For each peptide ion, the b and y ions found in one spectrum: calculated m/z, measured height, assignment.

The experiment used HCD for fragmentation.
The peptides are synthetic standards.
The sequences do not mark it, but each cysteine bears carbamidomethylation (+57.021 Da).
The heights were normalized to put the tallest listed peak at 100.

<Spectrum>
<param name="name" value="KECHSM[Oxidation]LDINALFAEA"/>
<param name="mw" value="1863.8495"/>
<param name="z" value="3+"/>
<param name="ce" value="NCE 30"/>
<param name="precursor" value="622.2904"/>
<mz>219.098 258.145 290.135 437.203 509.210 565.752 622.774 658.292 714.834 788.368 1017.413 1076.562</mz>
<intensity>8 1 5 2 5 6 18 100 51 14 2 2</intensity>
<label>"y2" "b2" "y3" "y4" "b8 2+" "b9 2+" "b10 2+" "b11 2+" "b12 2+" "b13 2+" "b8" "y10"</label>
</Spectrum>

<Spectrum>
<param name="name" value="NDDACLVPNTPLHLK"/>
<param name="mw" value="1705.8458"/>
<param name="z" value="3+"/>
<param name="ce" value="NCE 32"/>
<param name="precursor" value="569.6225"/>
<mz>147.113 230.077 260.197 304.200 345.104 397.256 416.141 460.272 509.806 576.172 607.393 689.256 708.440 822.483 919.536 1018.604 1131.688</mz>
<intensity>5 10 2 4 6 11 11 30 1 17 26 12 12 13 100 6 2</intensity>
<label>"y1" "b2" "y2" "y5 2+" "b3" "y3" "b4" "y8 2+" "y9 2+" "b5" "y5" "b6" "y6" "y7" "y8" "y9" "y10"</label>
</Spectrum>

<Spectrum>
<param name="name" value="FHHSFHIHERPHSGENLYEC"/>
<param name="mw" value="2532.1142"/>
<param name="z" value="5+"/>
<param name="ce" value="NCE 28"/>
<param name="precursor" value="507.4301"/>
<mz>179.048 285.135 308.091 397.180 422.194 453.722 509.226 550.599 569.606 612.621 650.635 664.823 688.330 781.879 793.353 825.395 906.437 918.427 975.449 1031.991</mz>
<intensity>74 44 4 2 6 1 2 1 2 17 100 2 14 3 4 4 3 5 21 3</intensity>
<label>"y1" "b2" "y2" "b6 2+" "b3" "b7 2+" "b4" "b13 3+" "b14 3+" "b15 3+" "b16 3+" "b10 2+" "b17 3+" "b12 2+" "b6" "b13 2+" "b7" "b15 2+" "b16 2+" "b17 2+"</label>
</Spectrum>

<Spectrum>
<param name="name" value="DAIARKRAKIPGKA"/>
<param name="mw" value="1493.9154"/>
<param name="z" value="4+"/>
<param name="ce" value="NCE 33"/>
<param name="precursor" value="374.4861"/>
<mz>186.616 187.071 218.150 243.158 275.171 372.224 375.240 375.584 399.263 406.248 426.598 436.958 441.767 460.637 484.822 485.308 505.815 562.357 562.872 639.394 654.933</mz>
<intensity>59 18 32 1 34 100 25 18 19 2 2 76 2 40 3 2 60 11 7 6 1</intensity>
<label>"y4 2+" "b2" "y2" "y5 2+" "y3" "y4" "b10 3+" "y10 3+" "y11 3+" "b7 2+" "b12 3+" "y12 3+" "b8 2+" "y13 3+" "y9 2+" "y5" "b9 2+" "b10 2+" "y10 2+" "b12 2+" "y12 2+"</label>
</Spectrum>

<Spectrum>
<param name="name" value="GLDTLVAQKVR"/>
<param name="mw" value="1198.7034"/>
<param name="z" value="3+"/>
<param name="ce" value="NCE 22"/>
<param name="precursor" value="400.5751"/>
<mz>171.113 175.119 265.674 274.187 286.140 301.193 350.727 387.187 402.282 407.269 457.793 500.271 513.303 515.306 530.341 571.848 601.378 700.446 813.531</mz>
<intensity>13 1 1 1 2 1 5 1 1 8 15 1 1 100 2 1 8 5 1</intensity>
<label>"b2" "y1" "y4 2+" "y2" "b3" "y5 2+" "y6 2+" "b4" "y3" "y7 2+" "y8 2+" "b5" "b10 2+" "y9 2+" "y4" "y10 2+" "y5" "y6" "y7"</label>
</Spectrum>

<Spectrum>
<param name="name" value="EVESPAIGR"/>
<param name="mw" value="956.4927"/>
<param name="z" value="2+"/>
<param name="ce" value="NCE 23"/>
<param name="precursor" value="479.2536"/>
<mz>175.119 229.118 232.140 257.161 300.677 345.224 358.161 365.198 414.732 416.262 445.193 513.314 600.346 613.283 726.367 729.389 828.457</mz>
<intensity>1 21 34 26 15 9 6 5 2 7 4 100 43 1 1 55 1</intensity>
<label>"y1" "b2" "y2" "y5 2+" "y6 2+" "y3" "b3" "y7 2+" "y8 2+" "y4" "b4" "y5" "y6" "b6" "b7" "y7" "y8"</label>
</Spectrum>